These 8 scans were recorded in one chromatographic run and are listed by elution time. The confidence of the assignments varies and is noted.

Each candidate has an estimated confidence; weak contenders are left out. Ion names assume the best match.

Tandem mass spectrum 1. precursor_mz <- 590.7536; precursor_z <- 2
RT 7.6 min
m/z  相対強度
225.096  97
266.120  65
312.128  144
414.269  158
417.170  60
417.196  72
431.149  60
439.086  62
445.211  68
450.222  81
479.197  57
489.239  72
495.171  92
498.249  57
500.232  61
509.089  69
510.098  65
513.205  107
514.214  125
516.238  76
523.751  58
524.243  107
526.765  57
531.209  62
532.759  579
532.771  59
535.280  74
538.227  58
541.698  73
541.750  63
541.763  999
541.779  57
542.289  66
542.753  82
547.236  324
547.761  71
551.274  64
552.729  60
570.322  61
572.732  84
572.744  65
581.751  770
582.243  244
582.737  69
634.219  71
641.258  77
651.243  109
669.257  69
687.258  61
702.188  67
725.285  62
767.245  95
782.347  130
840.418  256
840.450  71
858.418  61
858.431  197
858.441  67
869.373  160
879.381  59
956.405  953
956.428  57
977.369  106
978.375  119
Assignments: 414.269 = y(4); 782.347 = y(7) +NSS[Phospho]; 869.373 = y(8) +S; 956.405 = y(9) +S; 547.236 = y(10)^2 +H; 225.096 = b(2) +SH; 312.128 = b(3) +S; 513.205 = b(5) +SN; 977.369 = b(9); 570.322 = y(6)-98; 858.431 = y(9)-98; 498.249 = y(10)-98^2; 538.227 = y(10)-18^2; 669.257 = b(7)-98; 879.381 = b(9)-98; 541.763 = prec-98^2; 581.751 = prec-18^2; 582.243 = prec-17^2; 978.375 = b(9) iso1
First choice: SHSSNSS[Phospho]PIGK (prob. 75%) or SHSSNS[Phospho]SPIGK (prob. 25%)
Same sequence; the site is what is uncertain.

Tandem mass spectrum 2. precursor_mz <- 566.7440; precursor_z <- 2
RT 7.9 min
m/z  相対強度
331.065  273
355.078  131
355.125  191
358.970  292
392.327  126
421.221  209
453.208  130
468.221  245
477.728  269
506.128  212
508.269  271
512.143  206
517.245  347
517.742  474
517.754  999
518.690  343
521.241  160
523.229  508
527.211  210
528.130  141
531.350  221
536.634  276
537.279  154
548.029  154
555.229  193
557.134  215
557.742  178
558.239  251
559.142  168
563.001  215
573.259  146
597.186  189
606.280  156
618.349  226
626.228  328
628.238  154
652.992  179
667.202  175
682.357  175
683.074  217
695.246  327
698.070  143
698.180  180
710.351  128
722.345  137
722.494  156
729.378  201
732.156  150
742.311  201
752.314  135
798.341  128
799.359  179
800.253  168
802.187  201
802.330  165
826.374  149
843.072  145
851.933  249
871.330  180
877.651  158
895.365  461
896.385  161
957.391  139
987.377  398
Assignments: 722.345 = y(6); 626.228 = b(5); 695.246 = b(6)-18; 517.754 = prec-98^2; 557.742 = prec-18^2; 558.239 = prec-17^2
First choice: S[Phospho]RSSQSIC[Carbamidomethyl]K (prob. 55%) or SRS[Phospho]SQSIC[Carbamidomethyl]K (prob. 20%) or SRSS[Phospho]QSIC[Carbamidomethyl]K (prob. 10%)
Same sequence; the site is what is uncertain.

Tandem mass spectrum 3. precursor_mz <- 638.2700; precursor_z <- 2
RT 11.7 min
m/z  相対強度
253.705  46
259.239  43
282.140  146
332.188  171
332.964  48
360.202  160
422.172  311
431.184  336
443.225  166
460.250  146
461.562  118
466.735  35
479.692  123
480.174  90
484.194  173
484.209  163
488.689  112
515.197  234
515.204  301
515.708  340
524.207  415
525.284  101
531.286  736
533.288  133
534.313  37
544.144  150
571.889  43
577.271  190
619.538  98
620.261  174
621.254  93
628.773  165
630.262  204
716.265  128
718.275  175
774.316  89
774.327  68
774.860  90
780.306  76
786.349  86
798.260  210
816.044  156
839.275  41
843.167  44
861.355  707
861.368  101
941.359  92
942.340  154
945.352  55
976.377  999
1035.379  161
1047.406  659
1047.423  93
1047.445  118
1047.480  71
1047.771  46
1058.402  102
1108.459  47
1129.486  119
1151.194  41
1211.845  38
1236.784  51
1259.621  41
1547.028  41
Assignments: 332.188 = y(3) +NAK; 460.250 = y(4) +Q; 531.286 = y(5) +A; 774.316 = y(6) +Y[Phospho]; 861.355 = y(7) +S; 431.184 = y(7)^2; 976.377 = y(8) +D; 488.689 = y(8)^2; 1047.406 = y(9) +A; 524.207 = y(9)^2; 1058.402 = b(9); 443.225 = y(4)-17; 422.172 = y(7)-18^2; 479.692 = y(8)-18^2; 480.174 = y(8)-17^2; 515.204 = y(9)-18^2; 282.140 = b(3)-18; 484.209 = b(5)-18; 798.260 = b(7)-18; 515.708 = y(9)-18^2 iso1
First choice: EVADSY[Phospho]AQNAK (prob. 99%)

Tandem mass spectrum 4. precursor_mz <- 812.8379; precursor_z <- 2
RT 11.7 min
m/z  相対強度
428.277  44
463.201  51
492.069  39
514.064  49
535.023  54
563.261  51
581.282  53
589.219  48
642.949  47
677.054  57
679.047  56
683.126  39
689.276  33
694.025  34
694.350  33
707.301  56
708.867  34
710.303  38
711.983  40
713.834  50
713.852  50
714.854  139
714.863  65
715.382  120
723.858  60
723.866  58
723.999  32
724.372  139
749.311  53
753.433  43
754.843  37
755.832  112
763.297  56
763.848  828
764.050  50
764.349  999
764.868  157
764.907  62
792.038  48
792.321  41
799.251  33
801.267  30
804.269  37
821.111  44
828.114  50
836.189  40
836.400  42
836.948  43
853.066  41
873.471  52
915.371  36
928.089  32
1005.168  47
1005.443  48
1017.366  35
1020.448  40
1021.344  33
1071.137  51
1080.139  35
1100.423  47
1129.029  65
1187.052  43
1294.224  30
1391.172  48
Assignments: 428.277 = y(3) +RPR; 710.303 = y(5) +S[Phospho]D; 689.276 = b(5); 915.371 = b(7) +PE; 763.848 = prec-98^2; 764.349 = prec-98^2 iso1
First choice: HLDRS[Phospho]PES[Phospho]DRPR (prob. 90%)

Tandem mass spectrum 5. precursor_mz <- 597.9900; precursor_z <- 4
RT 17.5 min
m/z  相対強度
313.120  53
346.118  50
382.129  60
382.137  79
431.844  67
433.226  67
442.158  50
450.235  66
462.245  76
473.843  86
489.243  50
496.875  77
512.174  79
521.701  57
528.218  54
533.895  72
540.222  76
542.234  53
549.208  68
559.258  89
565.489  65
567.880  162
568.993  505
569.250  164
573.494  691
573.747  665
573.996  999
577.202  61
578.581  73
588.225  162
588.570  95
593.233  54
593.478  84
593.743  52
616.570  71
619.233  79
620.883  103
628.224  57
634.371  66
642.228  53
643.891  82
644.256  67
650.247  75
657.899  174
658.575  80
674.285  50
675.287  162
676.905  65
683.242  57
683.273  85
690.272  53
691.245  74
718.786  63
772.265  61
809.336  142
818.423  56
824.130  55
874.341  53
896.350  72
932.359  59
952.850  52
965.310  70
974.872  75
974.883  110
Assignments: 772.265 = y(5); 346.118 = b(3) +DTE; 809.336 = b(13)^2; 442.158 = y(6)-17^2; 573.494 = prec-98^4; 593.478 = prec-18^4; 593.743 = prec-17^4; 573.747 = prec-98^4 iso1; 573.996 = prec-98^4 iso2
First choice: DTEGC[Carbamidomethyl]DRGWHKFQGHC[Carbamidomethyl]Y[Phospho]R (prob. 60%)

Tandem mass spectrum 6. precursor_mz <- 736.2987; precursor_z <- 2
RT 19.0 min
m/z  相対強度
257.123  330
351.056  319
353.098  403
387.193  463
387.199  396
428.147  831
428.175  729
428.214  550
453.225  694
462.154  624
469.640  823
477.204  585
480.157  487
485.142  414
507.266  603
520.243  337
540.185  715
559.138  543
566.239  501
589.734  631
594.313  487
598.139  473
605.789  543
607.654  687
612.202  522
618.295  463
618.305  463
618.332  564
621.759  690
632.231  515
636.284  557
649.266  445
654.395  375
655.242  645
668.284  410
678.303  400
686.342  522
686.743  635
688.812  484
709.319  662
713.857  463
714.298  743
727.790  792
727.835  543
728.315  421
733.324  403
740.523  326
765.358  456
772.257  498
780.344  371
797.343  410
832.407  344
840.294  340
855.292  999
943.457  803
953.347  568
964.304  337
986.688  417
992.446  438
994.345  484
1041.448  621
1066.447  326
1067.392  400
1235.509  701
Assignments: 618.305 = y(5); 733.324 = y(6) +D; 832.407 = y(7) +V; 992.446 = y(8) +C[Carbamidomethyl]; 480.157 = b(3) +HVY[Phospho]; 953.347 = b(7); 1067.392 = b(8) +N; 387.193 = y(3)-18; 462.154 = b(3)-18; 727.790 = prec-17^2
First choice: HVY[Phospho]C[Carbamidomethyl]VDVNEEK (prob. 90%)

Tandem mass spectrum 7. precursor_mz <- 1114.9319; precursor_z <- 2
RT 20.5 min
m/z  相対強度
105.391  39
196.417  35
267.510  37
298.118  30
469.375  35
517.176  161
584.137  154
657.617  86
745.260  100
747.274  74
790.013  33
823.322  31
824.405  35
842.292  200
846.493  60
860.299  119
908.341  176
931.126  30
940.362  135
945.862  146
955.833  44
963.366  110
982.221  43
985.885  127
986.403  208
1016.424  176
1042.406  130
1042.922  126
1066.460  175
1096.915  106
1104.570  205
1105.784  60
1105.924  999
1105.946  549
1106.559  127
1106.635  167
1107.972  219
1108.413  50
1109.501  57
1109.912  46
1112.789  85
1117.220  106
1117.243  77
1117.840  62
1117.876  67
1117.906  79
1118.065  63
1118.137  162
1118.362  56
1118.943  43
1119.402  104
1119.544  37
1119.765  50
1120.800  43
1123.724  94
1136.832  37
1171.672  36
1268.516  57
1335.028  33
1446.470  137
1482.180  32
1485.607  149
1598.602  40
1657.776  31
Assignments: 1268.516 = y(10); 985.885 = y(16)^2; 517.176 = b(4); 745.260 = b(6) +PM; 860.299 = b(7) +D; 1598.602 = y(13)-17; 842.292 = b(7)-18; 1105.924 = prec-18^2
First choice: EEEEPMDTSSVTHTEHY[Phospho]K (prob. 45%) or EEEEPMDTSSVTHT[Phospho]EHYK (prob. 15%) or EEEEPMDTSSVT[Phospho]HTEHYK (prob. 10%) or EEEEPMDTSS[Phospho]VTHTEHYK (prob. 10%)
Same sequence; the site is what is uncertain.

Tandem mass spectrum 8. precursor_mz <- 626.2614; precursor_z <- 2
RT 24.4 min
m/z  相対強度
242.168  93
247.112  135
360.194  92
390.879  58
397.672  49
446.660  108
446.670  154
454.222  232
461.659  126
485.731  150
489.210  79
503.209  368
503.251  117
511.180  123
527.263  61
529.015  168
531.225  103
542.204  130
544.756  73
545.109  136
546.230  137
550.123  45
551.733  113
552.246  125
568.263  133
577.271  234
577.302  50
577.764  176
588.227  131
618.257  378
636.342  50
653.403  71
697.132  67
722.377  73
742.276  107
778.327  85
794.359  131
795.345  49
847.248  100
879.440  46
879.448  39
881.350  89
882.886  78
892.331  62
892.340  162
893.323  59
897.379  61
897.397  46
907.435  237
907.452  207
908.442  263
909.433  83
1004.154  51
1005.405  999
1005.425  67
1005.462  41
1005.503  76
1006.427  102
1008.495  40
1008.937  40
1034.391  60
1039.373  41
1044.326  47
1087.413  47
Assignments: 247.112 = y(2) +PM; 360.194 = y(3) +L; 892.331 = b(7); 446.670 = b(7)^2; 1005.425 = b(8) +L; 503.209 = b(8)^2; 551.733 = b(9)^2 +P; 897.379 = y(8)-17; 794.359 = b(7)-98; 907.435 = b(8)-98; 454.222 = b(8)-98^2; 577.271 = prec-98^2; 908.442 = b(8)-98 iso1
First choice: T[Phospho]RHNSTDLPM (prob. 45%) or TRHNS[Phospho]TDLPM (prob. 35%) or TRHNST[Phospho]DLPM (prob. 10%)
Same sequence; the site is what is uncertain.

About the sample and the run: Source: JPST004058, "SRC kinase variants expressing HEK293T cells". The sample was sourced from Homo sapiens. The protease used was trypsin.